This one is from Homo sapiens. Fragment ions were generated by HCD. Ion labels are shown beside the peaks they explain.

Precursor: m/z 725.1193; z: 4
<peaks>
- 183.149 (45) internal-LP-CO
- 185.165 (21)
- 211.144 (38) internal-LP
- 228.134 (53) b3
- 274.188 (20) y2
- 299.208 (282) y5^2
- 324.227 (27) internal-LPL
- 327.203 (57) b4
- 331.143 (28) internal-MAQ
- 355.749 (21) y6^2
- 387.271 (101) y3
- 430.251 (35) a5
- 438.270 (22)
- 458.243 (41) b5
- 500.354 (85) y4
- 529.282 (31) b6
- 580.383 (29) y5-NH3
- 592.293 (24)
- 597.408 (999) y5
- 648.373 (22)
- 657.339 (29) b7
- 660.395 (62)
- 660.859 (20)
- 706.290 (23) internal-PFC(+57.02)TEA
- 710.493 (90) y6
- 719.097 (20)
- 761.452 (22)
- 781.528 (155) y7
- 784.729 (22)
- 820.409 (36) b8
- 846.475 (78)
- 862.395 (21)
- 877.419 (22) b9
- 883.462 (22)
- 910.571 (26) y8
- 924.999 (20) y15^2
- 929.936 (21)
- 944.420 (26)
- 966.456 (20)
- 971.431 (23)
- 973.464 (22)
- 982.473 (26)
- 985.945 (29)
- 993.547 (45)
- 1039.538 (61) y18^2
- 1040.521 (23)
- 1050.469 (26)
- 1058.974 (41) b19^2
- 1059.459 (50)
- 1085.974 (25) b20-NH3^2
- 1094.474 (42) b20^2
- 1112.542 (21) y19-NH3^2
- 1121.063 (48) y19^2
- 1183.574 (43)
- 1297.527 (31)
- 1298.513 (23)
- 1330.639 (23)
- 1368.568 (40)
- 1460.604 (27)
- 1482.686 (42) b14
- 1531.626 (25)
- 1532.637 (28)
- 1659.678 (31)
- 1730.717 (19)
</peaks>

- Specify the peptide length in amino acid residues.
  Length: 26 residues.

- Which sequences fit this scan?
    GLGVMAQYGGDNYRPFC(+57.02)TEALPLLVR | 99%